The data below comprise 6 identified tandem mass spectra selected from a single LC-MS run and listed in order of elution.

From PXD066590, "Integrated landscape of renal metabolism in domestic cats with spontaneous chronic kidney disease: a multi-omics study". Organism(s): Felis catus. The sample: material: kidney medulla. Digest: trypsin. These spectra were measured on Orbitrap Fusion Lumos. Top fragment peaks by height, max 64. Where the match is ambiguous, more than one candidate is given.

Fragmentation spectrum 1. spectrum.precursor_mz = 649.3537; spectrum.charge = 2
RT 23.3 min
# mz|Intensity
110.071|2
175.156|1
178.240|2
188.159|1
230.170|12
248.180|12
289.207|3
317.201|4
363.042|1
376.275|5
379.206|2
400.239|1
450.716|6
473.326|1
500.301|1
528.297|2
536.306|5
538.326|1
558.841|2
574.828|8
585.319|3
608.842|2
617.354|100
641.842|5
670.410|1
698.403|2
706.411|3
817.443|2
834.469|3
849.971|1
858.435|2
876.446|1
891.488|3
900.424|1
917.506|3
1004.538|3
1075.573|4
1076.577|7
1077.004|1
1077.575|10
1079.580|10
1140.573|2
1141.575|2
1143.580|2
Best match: [TMT6plex]-SM[Oxidation]AINC[Carbamidomethyl]K[TMT6plex] - 0.90
From protein: Titin (TTN, A0ABI8A553); Species: Felis catus; Order not shown by the fragments: A3-N5
Ions assigned: 230.170 = cleaved tag, 289.207 = a1+, 317.201 = b1+, 376.275 = y1+, 400.239 = b2-CH4SO+, 536.306 = y2+, 617.354 = p-CH4SO++, 698.403 = b5-CH4SO+, 817.443 = y5-NH3+, 834.469 = y5+, 858.435 = b6-CH4SO+, 917.506 = y6-CH4SO+

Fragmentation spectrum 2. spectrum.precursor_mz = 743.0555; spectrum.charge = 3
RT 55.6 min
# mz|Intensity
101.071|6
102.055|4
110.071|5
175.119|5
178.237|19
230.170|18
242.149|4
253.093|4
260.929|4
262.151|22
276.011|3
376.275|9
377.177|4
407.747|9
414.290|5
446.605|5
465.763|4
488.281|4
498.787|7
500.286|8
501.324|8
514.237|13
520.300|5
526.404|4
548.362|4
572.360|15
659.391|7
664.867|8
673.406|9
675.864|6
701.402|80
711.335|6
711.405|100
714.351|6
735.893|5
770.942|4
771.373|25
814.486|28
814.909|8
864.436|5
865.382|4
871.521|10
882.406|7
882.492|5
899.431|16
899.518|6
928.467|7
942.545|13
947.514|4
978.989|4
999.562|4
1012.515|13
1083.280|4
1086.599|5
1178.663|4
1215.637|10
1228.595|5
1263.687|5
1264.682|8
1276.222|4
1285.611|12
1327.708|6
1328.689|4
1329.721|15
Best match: [TMT6plex]-LASAELQGSELQGTVHDSR - 0.99
From protein: Ig-like domain-containing protein (BCAM, A0ABI7Y6U1); Species: Felis catus; Order not shown by the fragments: L1-A2, T14-V15
Ions assigned: 101.071 = imm. Q, 102.055 = imm. E, 110.071 = imm. H, 175.119 = y1+, 230.170 = cleaved tag, 242.149 = int. LQ, 253.093 = int. HD, 262.151 = y2+, 377.177 = y3+, 414.290 = b2+, 501.324 = b3+, 514.237 = y4+, 572.360 = b4+, 673.406 = a5+, 701.402 = b5+, 714.351 = y6+, 771.373 = y7+, 814.486 = b6+, 882.406 = y8-NH3+, 899.431 = y8+, 942.545 = b7+, 999.562 = b8+, 1012.515 = y9+, 1086.599 = b9+, 1215.637 = b10+, 1228.595 = y11+, 1285.611 = y12+

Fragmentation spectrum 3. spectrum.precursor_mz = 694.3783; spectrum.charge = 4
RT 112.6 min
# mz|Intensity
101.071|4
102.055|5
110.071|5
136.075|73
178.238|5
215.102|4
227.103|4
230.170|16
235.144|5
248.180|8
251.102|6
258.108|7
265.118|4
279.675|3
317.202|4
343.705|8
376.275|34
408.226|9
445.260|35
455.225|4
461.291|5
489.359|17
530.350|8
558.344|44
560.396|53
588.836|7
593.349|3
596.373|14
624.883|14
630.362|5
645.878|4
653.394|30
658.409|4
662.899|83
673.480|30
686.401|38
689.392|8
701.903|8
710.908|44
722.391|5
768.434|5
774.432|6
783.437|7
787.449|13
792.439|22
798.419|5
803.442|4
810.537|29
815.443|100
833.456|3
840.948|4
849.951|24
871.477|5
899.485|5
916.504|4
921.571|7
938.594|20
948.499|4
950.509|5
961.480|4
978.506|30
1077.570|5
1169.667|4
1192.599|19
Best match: [TMT6plex]-SQIQEYVDYNGGPGVQHIALK[TMT6plex] - 0.99
From protein: 4-hydroxyphenylpyruvate dioxygenase (HPD, A0ABI7Z1G3); Species: Felis catus; Order not shown by the fragments: Y9-N10, P13-V15
Ions assigned: 101.071 = imm. Q, 102.055 = imm. E, 110.071 = imm. H, 136.075 = imm. Y, 215.102 = int. VD, 230.170 = cleaved tag, 258.108 = int. QE, 317.202 = b1+, 376.275 = y1+, 445.260 = b2+, 461.291 = y6-NH3++, 489.359 = y2+, 530.350 = a3+, 558.344 = b3+, 560.396 = y3+, 596.373 = y9++, 624.883 = y10++, 653.394 = y11++, 658.409 = a4+, 673.480 = y4+, 686.401 = b4+, 701.903 = y12-NH3++, 783.437 = y13-NH3++, 787.449 = a5+, 798.419 = b5-NH3+, 810.537 = y5+, 815.443 = b5+, 840.948 = y14-NH3++, 921.571 = y6-NH3+, 938.594 = y6+, 950.509 = a6+, 961.480 = b6-NH3+, 978.506 = b6+, 1077.570 = b7+, 1192.599 = b8+

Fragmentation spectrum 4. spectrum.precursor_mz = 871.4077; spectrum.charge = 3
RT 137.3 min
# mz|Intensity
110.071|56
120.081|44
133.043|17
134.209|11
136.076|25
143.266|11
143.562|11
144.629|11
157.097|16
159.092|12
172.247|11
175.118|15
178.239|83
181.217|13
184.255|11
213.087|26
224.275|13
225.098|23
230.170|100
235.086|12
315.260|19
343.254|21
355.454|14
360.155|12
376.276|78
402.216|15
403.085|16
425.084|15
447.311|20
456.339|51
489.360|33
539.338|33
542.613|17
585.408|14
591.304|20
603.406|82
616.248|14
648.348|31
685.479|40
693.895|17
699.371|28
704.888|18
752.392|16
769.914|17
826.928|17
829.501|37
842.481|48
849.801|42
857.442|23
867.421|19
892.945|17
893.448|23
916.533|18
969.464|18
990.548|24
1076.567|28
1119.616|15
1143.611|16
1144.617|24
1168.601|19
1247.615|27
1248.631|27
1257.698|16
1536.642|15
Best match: [TMT6plex]-ILFPESC[Carbamidomethyl]PDFC[Carbamidomethyl]C[Carbamidomethyl]GTC[Carbamidomethyl]YK[TMT6plex] - 0.99
From protein: Protein shisa-5 (SHISA5, A0ABI8ALY5); Species: Felis catus; Order not shown by the fragments: P4-E5, P8-C12, G13-T14
Ions assigned: 120.081 = imm. F, 133.043 = imm. C(cam), 136.076 = imm. Y, 230.170 = cleaved tag, 315.260 = a1+, 343.254 = b1+, 360.155 = int. PDF, 376.276 = y1+, 456.339 = b2+, 539.338 = y2+, 603.406 = b3+, 699.371 = y3+, 829.501 = b5+, 857.442 = y5+, 916.533 = b6+, 1076.567 = b7+, 1536.642 = y10+

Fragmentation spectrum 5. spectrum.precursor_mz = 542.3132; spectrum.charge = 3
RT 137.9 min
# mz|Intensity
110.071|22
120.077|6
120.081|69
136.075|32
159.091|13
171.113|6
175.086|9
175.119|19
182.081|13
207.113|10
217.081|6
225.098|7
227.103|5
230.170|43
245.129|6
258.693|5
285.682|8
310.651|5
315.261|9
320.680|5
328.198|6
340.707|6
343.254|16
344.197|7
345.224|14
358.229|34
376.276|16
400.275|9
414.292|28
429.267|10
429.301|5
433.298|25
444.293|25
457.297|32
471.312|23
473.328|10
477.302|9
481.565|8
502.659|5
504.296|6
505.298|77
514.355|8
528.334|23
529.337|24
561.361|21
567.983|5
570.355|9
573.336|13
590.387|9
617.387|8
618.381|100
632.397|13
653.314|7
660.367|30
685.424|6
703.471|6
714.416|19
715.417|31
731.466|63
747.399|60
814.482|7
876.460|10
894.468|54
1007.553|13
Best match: [TMT6plex]-QFLIFSSEVAVR - 0.99
From protein: EGF-like domain-containing protein (LRP2, A0ABI8A380); Species: Felis catus; Order not shown by the fragments: A10-V11
Ions assigned: 120.081 = imm. F, 171.113 = int. VA, 175.119 = y1+, 217.081 = int. SE, 230.170 = cleaved tag, 328.198 = y3-NH3+, 345.224 = y3+, 358.229 = b1+, 444.293 = y4+, 477.302 = a2+, 505.298 = b2+, 573.336 = y5+, 590.387 = a3+, 618.381 = b3+, 660.367 = y6+, 703.471 = a4+, 731.466 = b4+, 747.399 = y7+, 876.460 = y8-H2O+, 894.468 = y8+, 1007.553 = y9+

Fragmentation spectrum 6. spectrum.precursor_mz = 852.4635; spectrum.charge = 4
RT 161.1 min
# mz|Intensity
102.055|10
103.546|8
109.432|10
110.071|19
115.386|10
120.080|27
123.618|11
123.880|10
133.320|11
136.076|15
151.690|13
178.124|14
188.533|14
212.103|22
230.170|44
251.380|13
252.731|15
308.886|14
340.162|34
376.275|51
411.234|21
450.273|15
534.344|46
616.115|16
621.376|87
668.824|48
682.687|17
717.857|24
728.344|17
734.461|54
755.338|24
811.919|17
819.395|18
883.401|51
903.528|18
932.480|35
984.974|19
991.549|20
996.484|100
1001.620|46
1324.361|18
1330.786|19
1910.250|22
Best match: [TMT6plex]-FM[Oxidation]C[Carbamidomethyl]AQLPNQVLESISIIDTPGILSGTK[TMT6plex] - 0.90
From protein: EH domain containing 2 (EHD2, A0ABI8ACV1); Species: Felis catus; Order not shown by the fragments: F1-A4, P7-I16, I17-T19, P20-I22, G25-T26
Ions assigned: 102.055 = imm. E, 120.080 = imm. F, 212.103 = int. PN, 230.170 = cleaved tag, 340.162 = int. PNQ, 376.275 = y1+, 534.344 = y3+, 621.376 = y4+, 734.461 = y5+, 755.338 = b4+, 883.401 = b5+, 932.480 = b6-CH4SO+, 996.484 = b6+, 1001.620 = y8+, 1330.786 = y11+